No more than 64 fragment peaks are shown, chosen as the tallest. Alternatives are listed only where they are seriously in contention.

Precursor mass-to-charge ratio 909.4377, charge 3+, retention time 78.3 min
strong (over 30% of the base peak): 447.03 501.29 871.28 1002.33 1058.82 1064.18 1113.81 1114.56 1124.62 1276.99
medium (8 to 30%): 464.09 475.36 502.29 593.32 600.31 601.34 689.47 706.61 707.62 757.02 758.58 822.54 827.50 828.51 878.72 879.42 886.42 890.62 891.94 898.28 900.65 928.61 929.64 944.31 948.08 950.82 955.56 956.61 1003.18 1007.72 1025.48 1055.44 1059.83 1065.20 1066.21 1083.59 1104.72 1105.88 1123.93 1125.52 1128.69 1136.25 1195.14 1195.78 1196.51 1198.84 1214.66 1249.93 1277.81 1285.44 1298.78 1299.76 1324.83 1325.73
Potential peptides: {"SAASYMLFDPKDSVMQQNLVYYR": "99%"}
Mods: none; Formula: C122H184N30O37S2; Calculated mass: 2725.2880 Da; Mass error: +1.2 ppm; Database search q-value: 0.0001; From protein: Endoplasmic reticulum protein SC65 (P3h4, Q64375); Protein positions: 321-343; Taxon: Rattus norvegicus; Neutral mass: 2725.291 Da
What each peak is: y3+ 501.29, y4+ 600.31, y6+ 827.50, y7+ 955.56, y8+ 1083.59, y9+ 1214.66, y12++ 758.58, y14++ 871.28, y15++ 928.61, y16++ 1002.33, y17++ 1058.82, b13++ 707.62, b14++ 757.02, b16++ 886.42, b18++ 1007.72, b19++ 1064.18, b20++ 1113.81, b21++ 1195.14, b22++ 1276.99, b6-H2O+ 593.32, b20-H2O++ 1104.72, b15++ or y13++ 822.54, y3+ M+1 502.29, y4+ M+1 601.34, y6+ M+1 828.51, y7+ M+1 956.61

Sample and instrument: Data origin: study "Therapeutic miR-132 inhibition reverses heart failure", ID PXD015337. Organism: Rattus norvegicus. Membrane protein extraction (Mem-PER kit), urea/thiourea denaturation, DTT/iodoacetamide, acetone precipitation, trypsin digestion, C18 cleanup; nanoLC 2 h gradient, Orbitrap Fusion Lumos, CID MS2 in ion trap; each sample injected twice. Sample details: material: neonatal rat cardiomyocytes, membrane protein fraction. The digestion used trypsin. Instrument: Orbitrap Fusion Lumos. Fragment tolerance: 0.5 m/z.